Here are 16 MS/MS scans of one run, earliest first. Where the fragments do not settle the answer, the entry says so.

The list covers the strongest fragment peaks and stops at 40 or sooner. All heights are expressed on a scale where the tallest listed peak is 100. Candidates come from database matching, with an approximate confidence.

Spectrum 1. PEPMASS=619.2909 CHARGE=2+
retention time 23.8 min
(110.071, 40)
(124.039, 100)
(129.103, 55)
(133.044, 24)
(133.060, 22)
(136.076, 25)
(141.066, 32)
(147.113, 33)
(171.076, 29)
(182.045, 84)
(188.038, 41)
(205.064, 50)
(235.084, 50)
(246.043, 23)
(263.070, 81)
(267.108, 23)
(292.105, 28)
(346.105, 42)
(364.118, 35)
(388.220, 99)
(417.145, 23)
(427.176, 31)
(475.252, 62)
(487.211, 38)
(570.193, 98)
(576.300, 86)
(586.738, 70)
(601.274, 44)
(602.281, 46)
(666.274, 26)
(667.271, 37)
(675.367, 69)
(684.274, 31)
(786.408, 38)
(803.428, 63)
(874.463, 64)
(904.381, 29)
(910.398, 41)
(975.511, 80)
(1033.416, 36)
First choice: DM[Oxidation]TAQVTSPSGK (prob. 0.99)
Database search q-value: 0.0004 | Precursor neutral mass: 1236.567 Da
Annotated peaks: 388.220: y4, 576.300: y6, 263.070: b2, 975.511: y10, 675.367: y7, 874.463: y9, 803.428: y8, 475.252: y5, 129.103: y1-H2O, 346.105: b3-H2O, 786.408: y8-NH3, 364.118: b3, 147.113: y1, 417.145: b4-H2O

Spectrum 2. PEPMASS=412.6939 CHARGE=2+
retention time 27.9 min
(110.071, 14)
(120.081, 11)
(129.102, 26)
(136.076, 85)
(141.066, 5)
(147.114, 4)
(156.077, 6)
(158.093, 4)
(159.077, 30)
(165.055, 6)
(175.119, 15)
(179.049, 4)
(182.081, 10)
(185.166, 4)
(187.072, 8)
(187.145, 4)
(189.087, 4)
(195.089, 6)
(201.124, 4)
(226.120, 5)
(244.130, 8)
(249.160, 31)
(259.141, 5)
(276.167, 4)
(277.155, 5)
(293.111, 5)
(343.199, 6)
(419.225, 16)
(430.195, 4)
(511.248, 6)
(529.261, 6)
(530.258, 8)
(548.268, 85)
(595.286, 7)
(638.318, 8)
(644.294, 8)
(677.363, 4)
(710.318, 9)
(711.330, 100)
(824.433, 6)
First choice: not identified
Precursor neutral mass: 823.373 Da

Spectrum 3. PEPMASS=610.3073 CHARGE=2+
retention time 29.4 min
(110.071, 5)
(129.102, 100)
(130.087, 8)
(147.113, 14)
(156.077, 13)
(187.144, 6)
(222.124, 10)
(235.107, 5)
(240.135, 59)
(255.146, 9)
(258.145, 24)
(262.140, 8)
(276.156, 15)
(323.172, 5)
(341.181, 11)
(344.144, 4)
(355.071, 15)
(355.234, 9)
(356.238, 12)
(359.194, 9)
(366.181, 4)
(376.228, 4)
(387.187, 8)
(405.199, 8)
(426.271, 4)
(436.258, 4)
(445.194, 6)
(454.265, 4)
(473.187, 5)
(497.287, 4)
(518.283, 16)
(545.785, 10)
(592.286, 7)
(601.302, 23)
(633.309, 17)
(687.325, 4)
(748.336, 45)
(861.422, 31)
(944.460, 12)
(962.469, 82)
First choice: EKTIDDLEEK (prob. 0.99)
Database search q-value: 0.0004 | Precursor neutral mass: 1218.600 Da
Annotated peaks: 129.102: y1-H2O, 962.469: y8, 240.135: b2-H2O, 748.336: y6, 861.422: y7, 258.145: b2, 601.302: precursor-H2O++, 633.309: y5, 518.283: y4, 276.156: y2, 147.113: y1, 944.460: b8, 341.181: b3-H2O, 545.785: y9++, 359.194: b3, 387.187: y3-H2O, 405.199: y3, 130.087: y1-NH3, 445.194: internal TIDD, 473.187: internal DDLE, 454.265: b4-H2O, 344.144: internal IDD

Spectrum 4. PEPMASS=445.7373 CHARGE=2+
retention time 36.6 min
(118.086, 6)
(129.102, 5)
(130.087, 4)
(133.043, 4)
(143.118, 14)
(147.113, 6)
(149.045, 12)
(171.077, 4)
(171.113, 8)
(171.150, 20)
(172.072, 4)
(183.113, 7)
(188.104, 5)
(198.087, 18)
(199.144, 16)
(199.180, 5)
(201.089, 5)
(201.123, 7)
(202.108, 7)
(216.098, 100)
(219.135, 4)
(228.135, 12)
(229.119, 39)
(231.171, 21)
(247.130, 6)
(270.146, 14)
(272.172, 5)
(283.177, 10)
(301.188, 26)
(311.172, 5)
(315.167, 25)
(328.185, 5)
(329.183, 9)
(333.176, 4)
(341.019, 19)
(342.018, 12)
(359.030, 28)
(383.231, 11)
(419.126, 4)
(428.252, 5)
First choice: none found
Precursor neutral mass: 889.460 Da

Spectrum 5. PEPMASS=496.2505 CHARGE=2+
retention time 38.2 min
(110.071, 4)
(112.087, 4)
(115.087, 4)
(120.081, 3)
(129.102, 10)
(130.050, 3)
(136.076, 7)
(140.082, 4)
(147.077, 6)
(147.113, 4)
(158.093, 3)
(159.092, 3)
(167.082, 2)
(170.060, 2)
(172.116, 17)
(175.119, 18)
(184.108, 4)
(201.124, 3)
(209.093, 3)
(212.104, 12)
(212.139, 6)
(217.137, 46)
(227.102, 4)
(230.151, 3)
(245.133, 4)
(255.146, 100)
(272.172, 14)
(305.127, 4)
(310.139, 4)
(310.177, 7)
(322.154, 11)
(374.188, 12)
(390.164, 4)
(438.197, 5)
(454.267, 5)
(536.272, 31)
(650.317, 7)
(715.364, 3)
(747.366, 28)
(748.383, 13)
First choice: MIPNPEYK (prob. 0.98)
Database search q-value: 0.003 | Precursor neutral mass: 990.486 Da
Annotated peaks: 217.137: a2, 536.272: y4, 747.366: y6, 374.188: y6++, 129.102: y1-H2O, 136.076: immonium Y, 310.177: y2, 650.317: y5, 438.197: internal PNPE, 245.133: b2, 147.113: y1

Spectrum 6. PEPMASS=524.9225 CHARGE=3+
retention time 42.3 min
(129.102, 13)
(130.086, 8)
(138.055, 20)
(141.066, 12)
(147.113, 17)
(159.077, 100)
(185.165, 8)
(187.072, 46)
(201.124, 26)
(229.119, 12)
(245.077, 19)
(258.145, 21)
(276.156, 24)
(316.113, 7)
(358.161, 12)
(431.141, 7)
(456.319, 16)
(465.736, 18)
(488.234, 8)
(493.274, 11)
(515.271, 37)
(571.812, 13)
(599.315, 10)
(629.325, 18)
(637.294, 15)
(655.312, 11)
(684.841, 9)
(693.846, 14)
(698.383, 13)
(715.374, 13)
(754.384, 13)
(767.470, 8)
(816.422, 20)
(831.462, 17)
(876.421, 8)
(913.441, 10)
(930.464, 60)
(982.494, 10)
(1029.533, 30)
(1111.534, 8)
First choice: DAEDIVNTARPDEK (prob. 0.99)
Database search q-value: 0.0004 | Precursor neutral mass: 1571.746 Da
Annotated peaks: 159.077: a2, 930.464: y8, 187.072: b2, 515.271: y9++, 1029.533: y9, 201.124: internal DI-CO, 276.156: y2, 258.145: y2-H2O, 816.422: y7, 245.077: internal ED, 465.736: y8++, 629.325: y11++, 147.113: y1, 693.846: y12++, 715.374: y6, 129.102: y1-H2O, 571.812: y10++, 229.119: internal DI, 358.161: internal EDI, 913.441: y8-NH3, 684.841: y12-H2O++, 488.234: y4, 130.086: y1-NH3, 431.141: b4, 316.113: b3

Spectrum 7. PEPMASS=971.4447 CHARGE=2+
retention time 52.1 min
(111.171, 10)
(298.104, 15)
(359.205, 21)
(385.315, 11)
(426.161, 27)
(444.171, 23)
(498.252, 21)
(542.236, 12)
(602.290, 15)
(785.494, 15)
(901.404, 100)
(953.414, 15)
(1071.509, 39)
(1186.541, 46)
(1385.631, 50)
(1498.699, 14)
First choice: EGEQIAQN[Deamidated]GLPSDQDSPR (prob. 0.90)
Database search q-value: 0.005 | Precursor neutral mass: 1940.875 Da
Annotated peaks: 901.404: y8, 1385.631: y13, 1186.541: y11, 1071.509: y10, 426.161: b4-H2O, 444.171: b4, 359.205: y3, 298.104: b3-H2O, 602.290: y5

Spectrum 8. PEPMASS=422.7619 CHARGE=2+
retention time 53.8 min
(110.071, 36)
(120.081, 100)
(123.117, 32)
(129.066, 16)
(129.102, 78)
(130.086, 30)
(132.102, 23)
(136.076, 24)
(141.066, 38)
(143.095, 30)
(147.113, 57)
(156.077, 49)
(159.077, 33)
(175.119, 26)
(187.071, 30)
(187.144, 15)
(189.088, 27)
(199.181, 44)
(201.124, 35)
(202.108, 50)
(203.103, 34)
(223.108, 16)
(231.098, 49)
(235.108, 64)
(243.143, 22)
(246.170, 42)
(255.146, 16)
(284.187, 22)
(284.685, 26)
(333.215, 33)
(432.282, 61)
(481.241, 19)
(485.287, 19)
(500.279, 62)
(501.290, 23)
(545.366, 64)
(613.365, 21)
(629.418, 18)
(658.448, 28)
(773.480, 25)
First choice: ADILVSVK (prob. 0.99)
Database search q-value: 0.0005 | Precursor neutral mass: 843.509 Da
Annotated peaks: 129.102: y1-H2O, 545.366: y5, 432.282: y4, 147.113: y1, 159.077: a2, 333.215: y3, 187.071: b2, 130.086: y1-NH3, 658.448: y6, 773.480: y7

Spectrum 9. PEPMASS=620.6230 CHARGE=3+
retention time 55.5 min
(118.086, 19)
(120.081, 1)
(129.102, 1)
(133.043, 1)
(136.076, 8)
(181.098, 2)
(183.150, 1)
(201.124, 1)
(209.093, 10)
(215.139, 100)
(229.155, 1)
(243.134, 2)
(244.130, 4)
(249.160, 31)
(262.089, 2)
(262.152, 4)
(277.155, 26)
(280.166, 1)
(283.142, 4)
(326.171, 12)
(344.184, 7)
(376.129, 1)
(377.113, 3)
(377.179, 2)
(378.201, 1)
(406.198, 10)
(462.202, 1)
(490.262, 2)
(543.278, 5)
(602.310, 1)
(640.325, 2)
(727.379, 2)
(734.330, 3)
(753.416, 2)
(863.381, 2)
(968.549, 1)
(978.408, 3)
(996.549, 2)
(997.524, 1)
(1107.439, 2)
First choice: KDLGEPIEDEDELDSR (prob. 0.90)
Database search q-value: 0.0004 | Precursor neutral mass: 1858.847 Da
Annotated peaks: 543.278: b5, 262.152: y2, 244.130: b2, 734.330: y6, 978.408: y8, 753.416: b7, 640.325: b6, 1107.439: y9, 377.179: y3, 863.381: y7, 490.262: y4

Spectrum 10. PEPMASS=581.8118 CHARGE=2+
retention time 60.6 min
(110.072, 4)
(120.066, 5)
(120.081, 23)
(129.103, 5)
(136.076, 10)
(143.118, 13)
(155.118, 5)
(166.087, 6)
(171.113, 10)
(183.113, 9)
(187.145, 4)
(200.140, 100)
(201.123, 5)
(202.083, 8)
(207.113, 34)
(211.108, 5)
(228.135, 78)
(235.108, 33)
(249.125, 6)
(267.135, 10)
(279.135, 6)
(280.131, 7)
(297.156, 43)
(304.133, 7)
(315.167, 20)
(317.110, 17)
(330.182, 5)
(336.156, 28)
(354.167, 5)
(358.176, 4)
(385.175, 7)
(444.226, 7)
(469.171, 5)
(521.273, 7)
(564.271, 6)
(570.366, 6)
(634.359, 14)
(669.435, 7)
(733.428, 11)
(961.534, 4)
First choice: SNDLVINM[Oxidation]IK (prob. 0.90)
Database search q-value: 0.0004 | Precursor neutral mass: 1161.609 Da
Annotated peaks: 317.110: b3, 634.359: y5, 733.428: y6, 202.083: b2, 521.273: y4, 129.103: y1-H2O, 961.534: y8

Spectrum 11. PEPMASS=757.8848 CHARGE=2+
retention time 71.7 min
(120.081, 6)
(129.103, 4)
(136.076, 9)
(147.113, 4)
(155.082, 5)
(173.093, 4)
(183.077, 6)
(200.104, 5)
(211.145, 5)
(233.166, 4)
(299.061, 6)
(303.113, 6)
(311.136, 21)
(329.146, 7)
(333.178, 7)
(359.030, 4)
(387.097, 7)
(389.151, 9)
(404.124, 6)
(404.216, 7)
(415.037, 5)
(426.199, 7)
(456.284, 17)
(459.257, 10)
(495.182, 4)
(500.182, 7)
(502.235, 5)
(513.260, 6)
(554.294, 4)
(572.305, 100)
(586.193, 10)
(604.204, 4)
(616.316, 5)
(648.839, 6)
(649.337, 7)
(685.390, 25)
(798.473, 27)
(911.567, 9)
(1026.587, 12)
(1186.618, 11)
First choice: EAQC[Carbamidomethyl]DILIPAAGEK (prob. 0.99)
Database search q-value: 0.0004 | Precursor neutral mass: 1513.755 Da
Annotated peaks: 572.305: y6, 798.473: y8, 685.390: y7, 311.136: b3-H2O, 456.284: y9++, 1026.587: y10, 1186.618: y11, 586.193: b5-H2O, 911.567: y9, 389.151: internal C[Carbamidomethyl]DI, 426.199: internal PAAGE, 333.178: y3, 649.337: y12-H2O++ M+1, 329.146: b3, 404.216: y4, 183.077: b2-H2O, 648.839: y12-H2O++, 404.124: internal QC[Carbamidomethyl]D, 200.104: internal AQ, 211.145: internal IP, 502.235: internal C[Carbamidomethyl]DIL, 554.294: y6-H2O, 173.093: a2, 147.113: y1, 604.204: b5, 129.103: y1-H2O

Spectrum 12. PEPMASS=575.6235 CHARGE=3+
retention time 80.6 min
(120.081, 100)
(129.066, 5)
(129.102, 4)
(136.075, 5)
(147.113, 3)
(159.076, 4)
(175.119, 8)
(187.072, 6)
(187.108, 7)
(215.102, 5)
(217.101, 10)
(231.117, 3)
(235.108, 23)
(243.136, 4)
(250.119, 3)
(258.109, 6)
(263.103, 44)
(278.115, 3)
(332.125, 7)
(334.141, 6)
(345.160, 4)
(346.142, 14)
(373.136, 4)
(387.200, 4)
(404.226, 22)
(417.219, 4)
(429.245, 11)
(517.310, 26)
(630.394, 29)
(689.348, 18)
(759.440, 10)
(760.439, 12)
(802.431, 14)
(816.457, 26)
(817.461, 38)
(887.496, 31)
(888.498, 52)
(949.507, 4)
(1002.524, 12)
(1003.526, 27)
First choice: no reliable match
Precursor neutral mass: 1723.849 Da

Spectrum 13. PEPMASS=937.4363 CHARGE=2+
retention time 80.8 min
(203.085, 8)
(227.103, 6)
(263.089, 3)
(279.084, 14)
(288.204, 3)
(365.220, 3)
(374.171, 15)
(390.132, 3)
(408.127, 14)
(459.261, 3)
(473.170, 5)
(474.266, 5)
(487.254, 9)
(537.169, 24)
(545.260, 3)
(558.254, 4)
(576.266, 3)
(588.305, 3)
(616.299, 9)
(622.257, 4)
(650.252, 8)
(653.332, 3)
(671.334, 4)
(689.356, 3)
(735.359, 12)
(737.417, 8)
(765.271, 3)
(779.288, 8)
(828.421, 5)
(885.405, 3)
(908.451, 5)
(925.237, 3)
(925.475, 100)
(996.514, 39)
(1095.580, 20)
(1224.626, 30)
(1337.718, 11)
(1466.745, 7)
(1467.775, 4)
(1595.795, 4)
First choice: MM[Oxidation]EEIEVAPPQEGEIR (prob. 0.50); alternatively M[Oxidation]MEEIEVAPPQEGEIR (prob. 0.45)
Precursor neutral mass: 1872.858 Da
Annotated peaks for the first candidate: 925.475: y8, 996.514: y9, 1224.626: y11, 537.169: b4, 1095.580: y10, 279.084: b2, 408.127: b3, 1337.718: y12, 650.252: b5, 779.288: b6, 1466.745: y13, 908.451: y8-NH3, 473.170: b4-CH4SO, 828.421: y7, 474.266: y4, 622.257: a5, 1595.795: y14, 365.220: internal VAPP, 288.204: y2, 885.405: b8-CH4SO

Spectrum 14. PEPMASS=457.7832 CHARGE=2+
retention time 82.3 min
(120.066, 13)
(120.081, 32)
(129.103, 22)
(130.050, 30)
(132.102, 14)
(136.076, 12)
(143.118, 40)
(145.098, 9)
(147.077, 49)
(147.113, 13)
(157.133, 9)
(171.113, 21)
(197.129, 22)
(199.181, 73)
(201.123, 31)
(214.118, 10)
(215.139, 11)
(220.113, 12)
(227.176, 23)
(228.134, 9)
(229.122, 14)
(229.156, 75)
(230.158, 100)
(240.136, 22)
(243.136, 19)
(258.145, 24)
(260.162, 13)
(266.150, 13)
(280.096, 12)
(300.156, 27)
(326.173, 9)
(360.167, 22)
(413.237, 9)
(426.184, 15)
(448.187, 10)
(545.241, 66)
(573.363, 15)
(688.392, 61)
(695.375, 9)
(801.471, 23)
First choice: LLDLALEK (prob. 0.99)
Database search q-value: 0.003 | Precursor neutral mass: 913.552 Da
Annotated peaks: 199.181: a2, 688.392: y6, 300.156: internal DLA, 258.145: y2-H2O, 227.176: b2, 801.471: y7, 129.103: y1-H2O, 573.363: y5, 147.113: y1

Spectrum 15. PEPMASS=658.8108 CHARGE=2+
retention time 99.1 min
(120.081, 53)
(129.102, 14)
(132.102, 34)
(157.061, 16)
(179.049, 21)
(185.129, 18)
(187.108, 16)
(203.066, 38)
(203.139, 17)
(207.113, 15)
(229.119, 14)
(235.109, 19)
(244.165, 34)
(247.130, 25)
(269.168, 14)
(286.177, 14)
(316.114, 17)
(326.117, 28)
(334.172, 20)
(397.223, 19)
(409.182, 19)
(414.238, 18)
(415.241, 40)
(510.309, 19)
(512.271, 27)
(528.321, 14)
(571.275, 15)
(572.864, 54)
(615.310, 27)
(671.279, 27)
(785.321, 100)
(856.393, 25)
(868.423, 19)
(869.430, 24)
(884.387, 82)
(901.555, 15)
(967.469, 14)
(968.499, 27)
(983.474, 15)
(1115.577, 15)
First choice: HEAAFDNVVSDL (prob. 0.99)
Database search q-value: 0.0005 | Precursor neutral mass: 1315.607 Da
Annotated peaks: 785.321: b7, 884.387: b8, 120.081: immonium F, 132.102: y1, 671.279: b6, 247.130: y2, 856.393: a8, 409.182: b4, 983.474: b9, 229.119: y2-H2O, 286.177: internal VVS

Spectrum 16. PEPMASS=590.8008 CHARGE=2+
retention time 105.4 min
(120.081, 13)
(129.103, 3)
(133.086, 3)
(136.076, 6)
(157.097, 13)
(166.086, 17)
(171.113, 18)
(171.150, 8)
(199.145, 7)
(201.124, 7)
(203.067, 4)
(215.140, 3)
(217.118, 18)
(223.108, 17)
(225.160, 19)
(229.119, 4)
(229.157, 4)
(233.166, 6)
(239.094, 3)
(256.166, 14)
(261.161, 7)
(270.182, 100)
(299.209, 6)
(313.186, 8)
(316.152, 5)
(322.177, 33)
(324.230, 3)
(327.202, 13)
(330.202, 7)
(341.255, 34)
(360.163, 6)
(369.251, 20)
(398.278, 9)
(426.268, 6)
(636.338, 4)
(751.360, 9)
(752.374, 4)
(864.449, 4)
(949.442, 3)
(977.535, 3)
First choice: SDLIDFDNLK isolated at M+1 (prob. 0.85)
Precursor neutral mass: 1179.587 Da (M+1 peak)
Annotated peaks: 120.081: immonium F, 751.360: y6, 316.152: b3, 203.067: b2, 636.338: y5, 864.449: y7, 129.103: y1-H2O, 977.535: y8

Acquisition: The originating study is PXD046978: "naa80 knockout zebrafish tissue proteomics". This sample is of Danio rerio origin. Sample details: material: gut; genotype: wild type. The proteins underwent trypsin digestion. Fragmentation: HCD; instrument: Orbitrap Exploris 480.